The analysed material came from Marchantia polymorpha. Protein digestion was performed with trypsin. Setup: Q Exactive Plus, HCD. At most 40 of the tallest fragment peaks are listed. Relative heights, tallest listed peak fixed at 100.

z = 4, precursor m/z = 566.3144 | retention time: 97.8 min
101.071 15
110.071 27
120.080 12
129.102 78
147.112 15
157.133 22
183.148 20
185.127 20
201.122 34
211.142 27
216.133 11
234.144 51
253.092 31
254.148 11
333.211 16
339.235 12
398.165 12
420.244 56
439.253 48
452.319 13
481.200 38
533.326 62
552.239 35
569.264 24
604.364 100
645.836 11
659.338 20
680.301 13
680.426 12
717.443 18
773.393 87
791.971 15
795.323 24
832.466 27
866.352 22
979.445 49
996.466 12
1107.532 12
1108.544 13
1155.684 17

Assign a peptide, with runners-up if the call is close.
{"HDLDAQDALKPLIDIALSVSK": "confident, 99%"}

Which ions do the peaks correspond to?
| m/z | ion |
|---|---|
| 147.112 | y1 |
| 234.144 | y2 |
| 333.211 | y3 |
| 420.244 | y4 |
| 533.326 | y5 |
| 604.364 | y6 |
| 717.443 | y7 |
| 832.466 | y8 |
| 1155.684 | y11 |
| 791.971 | y15 2+ |
| 253.092 | b2 |
| 481.200 | b4 |
| 552.239 | b5 |
| 680.301 | b6 |
| 795.323 | b7 |
| 398.165 | b7 2+ |
| 866.352 | b8 |
| 979.445 | b9 |
| 1107.532 | b10 |
| 659.338 | b12 2+ |
| 773.393 | b14 2+ |
| 129.102 | y1-H2O |
| 216.133 | y2-H2O |
| 157.133 | internal AL-CO |
| 183.148 | internal PL-CO |
| 185.127 | internal AL |
| 201.122 | internal LS |
| 211.142 | internal PL |
| 339.235 | internal LKP |
| 439.253 | internal PLID |
| 452.319 | internal LKPL |
| 101.071 | imm. Q |
| 110.071 | imm. H |
| 1108.544 | b10 isotope |

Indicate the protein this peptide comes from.
Phosphoglucomutase 1, chloroplastic (PGM1, A0A2R6W0K6), residues 618 to 638.

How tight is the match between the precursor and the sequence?
Calculation gives m/z 566.3140, hence an error of +0.8 ppm.

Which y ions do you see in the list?
y1, y2, y3, y4, y5, y6, y7, y8, y11 and y15.